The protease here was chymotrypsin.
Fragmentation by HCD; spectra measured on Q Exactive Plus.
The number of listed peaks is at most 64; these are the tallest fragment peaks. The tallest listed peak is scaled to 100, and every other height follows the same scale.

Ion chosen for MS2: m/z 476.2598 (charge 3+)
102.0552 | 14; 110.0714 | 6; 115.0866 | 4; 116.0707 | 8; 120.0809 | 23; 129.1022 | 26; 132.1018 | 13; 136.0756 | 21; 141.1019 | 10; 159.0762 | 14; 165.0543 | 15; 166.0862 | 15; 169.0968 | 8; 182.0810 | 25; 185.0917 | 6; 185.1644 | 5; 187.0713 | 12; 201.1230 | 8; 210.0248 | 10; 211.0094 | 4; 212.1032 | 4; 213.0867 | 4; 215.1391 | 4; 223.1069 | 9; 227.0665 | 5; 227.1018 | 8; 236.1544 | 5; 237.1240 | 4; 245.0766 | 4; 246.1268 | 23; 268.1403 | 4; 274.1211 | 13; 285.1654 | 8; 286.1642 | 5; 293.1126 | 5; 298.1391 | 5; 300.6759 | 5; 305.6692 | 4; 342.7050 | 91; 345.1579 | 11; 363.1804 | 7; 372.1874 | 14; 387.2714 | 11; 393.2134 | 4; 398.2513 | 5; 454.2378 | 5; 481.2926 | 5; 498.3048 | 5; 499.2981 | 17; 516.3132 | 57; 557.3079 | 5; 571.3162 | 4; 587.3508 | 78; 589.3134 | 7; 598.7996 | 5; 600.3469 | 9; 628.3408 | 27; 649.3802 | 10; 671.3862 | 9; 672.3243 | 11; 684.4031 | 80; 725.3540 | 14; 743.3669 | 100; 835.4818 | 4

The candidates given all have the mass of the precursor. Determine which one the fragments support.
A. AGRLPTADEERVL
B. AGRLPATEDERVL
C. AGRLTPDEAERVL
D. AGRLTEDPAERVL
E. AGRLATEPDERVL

The answer is AGRLTEDPAERVL, option D. Count of matched b and y ions: 6 for A, 6 for B, 8 for C, 13 for D and 6 for E.

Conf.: 99%
Annotation: 743.37 (b7), 342.71 (y6 2+), 684.40 (y6), 587.35 (y5), 516.31 (y4), 628.34 (b6), 499.30 (b5), 372.19 (b7 2+), 725.35 (b7-H2O), 102.06 (imm E), 132.10 (y1), 387.27 (y3), 141.10 (int PA-CO), 600.35 (a6), 285.17 (b3), 169.10 (int PA), 363.18 (b7-H2O 2+), 185.09 (int DP-CO), 454.24 (int PAER), 298.14 (int PAE), 227.07 (int ED-H2O), 398.25 (b4), 498.30 (y4-H2O), 598.80 (b11 2+), 481.29 (b5-H2O), 245.08 (int ED), 305.67 (b6-H2O 2+), 268.14 (b3-NH3), 215.14 (int LT), 213.09 (int DP)